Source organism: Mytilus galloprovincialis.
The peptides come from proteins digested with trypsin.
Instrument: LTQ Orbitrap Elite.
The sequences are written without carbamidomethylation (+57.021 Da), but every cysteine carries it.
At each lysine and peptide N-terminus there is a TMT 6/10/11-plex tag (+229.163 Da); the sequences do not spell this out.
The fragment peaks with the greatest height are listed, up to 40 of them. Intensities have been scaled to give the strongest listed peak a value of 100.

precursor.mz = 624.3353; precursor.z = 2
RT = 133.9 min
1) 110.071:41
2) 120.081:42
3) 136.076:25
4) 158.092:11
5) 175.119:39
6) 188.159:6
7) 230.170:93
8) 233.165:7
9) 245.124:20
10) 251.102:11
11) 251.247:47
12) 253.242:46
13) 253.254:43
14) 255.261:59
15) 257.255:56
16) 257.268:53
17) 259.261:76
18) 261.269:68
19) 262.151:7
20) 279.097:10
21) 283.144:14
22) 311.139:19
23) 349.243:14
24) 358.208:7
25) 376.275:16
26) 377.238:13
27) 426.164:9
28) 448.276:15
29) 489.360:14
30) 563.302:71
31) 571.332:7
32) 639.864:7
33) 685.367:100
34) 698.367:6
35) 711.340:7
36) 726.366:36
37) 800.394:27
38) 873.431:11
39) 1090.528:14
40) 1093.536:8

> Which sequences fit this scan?
FAN[Deamidated]YFLSR [99%]

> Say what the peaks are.
| m/z | ion |
|---|---|
| 120.081 | imm F |
| 136.076 | imm Y |
| 158.092 | y1-NH3 |
| 175.119 | y1 |
| 230.170 | whole tag |
| 245.124 | y2-NH3 |
| 262.151 | y2 |
| 349.243 | a1 |
| 358.208 | y3-NH3 |
| 377.238 | b1 |
| 426.164 | int(N[Deamidated]YF) |
| 448.276 | b2 |
| 563.302 | b3 |
| 685.367 | y5 |
| 698.367 | a4 |
| 726.366 | b4 |
| 800.394 | y6 |
| 873.431 | b5 |

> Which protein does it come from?
Dolichyl-diphosphooligosaccharide--protein glycosyltransferase subunit 2 (MGAL_10B046486, A0A8B6DX16), residues 232 to 239.

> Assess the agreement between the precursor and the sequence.
Calculated m/z 624.3347 implies an error of +0.9 ppm.